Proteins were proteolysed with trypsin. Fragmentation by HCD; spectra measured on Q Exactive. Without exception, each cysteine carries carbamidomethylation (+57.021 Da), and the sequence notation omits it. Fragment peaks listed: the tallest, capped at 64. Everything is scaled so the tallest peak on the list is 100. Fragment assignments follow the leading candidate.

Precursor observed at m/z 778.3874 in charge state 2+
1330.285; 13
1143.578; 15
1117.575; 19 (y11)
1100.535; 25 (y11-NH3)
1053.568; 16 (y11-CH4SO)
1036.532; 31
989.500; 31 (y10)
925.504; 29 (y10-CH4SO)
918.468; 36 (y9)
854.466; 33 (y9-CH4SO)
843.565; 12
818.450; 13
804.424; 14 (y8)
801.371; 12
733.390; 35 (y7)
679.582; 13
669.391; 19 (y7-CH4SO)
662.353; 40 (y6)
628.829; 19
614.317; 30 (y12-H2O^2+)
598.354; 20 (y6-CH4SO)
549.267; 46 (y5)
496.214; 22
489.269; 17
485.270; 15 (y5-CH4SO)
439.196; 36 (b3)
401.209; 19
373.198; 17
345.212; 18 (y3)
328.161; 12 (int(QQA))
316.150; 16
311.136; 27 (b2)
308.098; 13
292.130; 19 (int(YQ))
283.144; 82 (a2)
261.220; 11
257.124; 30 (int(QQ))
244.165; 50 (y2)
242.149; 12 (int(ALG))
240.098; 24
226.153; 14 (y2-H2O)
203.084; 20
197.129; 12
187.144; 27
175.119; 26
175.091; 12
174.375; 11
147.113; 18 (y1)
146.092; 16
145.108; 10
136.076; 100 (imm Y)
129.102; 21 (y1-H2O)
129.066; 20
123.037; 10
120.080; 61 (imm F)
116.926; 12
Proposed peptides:
1) FYQQANAALGM[+15.9949]TPK 0.99
Modifications: oxidation on M11
Elemental formula: C69H106N18O21S
Calculated mass: 1554.7501 Da
Explained intensity: 67%
Bonds covered: 11 of 13